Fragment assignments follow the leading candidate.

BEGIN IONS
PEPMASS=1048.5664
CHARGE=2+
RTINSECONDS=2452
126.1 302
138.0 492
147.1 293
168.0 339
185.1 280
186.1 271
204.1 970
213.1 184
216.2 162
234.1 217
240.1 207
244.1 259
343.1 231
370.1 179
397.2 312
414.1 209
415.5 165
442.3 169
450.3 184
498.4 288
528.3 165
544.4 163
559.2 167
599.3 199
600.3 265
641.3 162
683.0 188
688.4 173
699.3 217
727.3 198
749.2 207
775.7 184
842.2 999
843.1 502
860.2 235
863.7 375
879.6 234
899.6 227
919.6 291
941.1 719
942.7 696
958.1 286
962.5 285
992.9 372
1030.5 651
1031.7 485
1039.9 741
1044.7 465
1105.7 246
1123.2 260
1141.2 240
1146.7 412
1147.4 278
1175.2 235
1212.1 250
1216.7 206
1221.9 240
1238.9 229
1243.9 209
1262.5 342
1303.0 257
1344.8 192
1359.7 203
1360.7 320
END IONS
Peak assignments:
- prec-H2O 2+, 1039.9
- y(18) 2+, 942.7
- y(16) 2+, 863.7
- y(3), 397.2
- y(1), 147.1
- y(4), 498.4
- a(2), 185.1
- b(7), 600.3
- b(10)-H2O, 879.6
- a(4), 343.1
- y(2), 234.1
- y(5), 599.3
- b(2), 213.1
- b(5), 442.3
- y(2)-H2O, 216.2
Proposed sequence: LVSAAASPSLIRETTTTYSK
ID confidence: 99%
Also possible: none close
Calculated mass: 2095.1161 Da
Share of listed intensity explained: 24%
From protein: Lamina-associated polypeptide 2, isoforms alpha/zeta (Tmpo, Q61033)
Position in protein: 302-321
Precursor neutral mass: 2095.118 Da

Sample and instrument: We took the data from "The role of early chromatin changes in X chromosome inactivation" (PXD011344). The sample derives from Mus musculus. Recorded for this sample: strain: TX1072 female embryonic stem cell line or derived clone; material: embryonic stem cell nuclear extract; extract: anti-FLAG immunoprecipitation, on-bead digest. The digesting enzyme was trypsin. Instrument: Orbitrap Fusion (fragmentation by HCD). Fragment tolerance: 0.5 m/z.